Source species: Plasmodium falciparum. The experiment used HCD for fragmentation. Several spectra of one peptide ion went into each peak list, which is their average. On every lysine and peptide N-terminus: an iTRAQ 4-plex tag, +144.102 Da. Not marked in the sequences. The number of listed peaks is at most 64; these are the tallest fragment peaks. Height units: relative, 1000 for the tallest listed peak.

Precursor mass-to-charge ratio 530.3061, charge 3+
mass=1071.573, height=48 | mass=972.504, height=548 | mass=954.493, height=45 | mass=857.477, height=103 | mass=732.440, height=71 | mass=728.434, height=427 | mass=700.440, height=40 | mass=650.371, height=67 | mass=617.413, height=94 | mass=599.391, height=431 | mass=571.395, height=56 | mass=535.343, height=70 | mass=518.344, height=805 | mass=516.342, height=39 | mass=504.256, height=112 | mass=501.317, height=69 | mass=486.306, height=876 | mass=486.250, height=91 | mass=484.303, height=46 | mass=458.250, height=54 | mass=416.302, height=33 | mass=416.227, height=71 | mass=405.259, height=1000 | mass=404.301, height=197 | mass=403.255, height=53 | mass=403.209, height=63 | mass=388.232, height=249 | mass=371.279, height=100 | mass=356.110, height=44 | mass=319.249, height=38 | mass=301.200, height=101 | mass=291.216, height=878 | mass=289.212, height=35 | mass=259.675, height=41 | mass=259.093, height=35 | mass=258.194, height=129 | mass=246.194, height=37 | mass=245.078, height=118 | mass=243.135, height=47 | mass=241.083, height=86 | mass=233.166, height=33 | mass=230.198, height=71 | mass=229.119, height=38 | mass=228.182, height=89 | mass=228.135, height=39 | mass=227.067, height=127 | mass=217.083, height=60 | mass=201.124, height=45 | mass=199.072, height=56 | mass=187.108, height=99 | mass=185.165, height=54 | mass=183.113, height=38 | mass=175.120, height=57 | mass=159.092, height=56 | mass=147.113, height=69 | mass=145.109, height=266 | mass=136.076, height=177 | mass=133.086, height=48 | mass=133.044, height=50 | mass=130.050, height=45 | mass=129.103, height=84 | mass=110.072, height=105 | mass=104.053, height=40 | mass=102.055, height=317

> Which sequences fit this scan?
1. ILDLEEDVLNK, probability 0.99

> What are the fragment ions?
291.22 = y1 | 405.26 = y2 | 518.34 = y3 | 259.68 = y3++ | 617.41 = y4 | 732.44 = y5 | 258.19 = b1 | 371.28 = b2 | 486.31 = b3 | 599.39 = b4 | 728.43 = b5 | 857.48 = b6 | 972.50 = b7 | 1071.57 = b8 | 388.23 = y2-NH3 | 501.32 = y3-NH3 | 954.49 = b7-H2O | 230.20 = a1 | 571.40 = a4 | 700.44 = a5 | 201.12 = internal LD-CO | 217.08 = internal ED-CO | 227.07 = internal ED-H2O | 228.14 = internal LN | 229.12 = internal LD | 241.08 = internal EE-H2O | 243.14 = internal LE | 245.08 = internal ED | 259.09 = internal EE | 102.06 = Imm-E | 145.11 = tag ion

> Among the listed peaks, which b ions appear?
b1, b2, b3, b4, b5, b6, b7 and b8.

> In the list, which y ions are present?
y1, y2, y3, y4 and y5.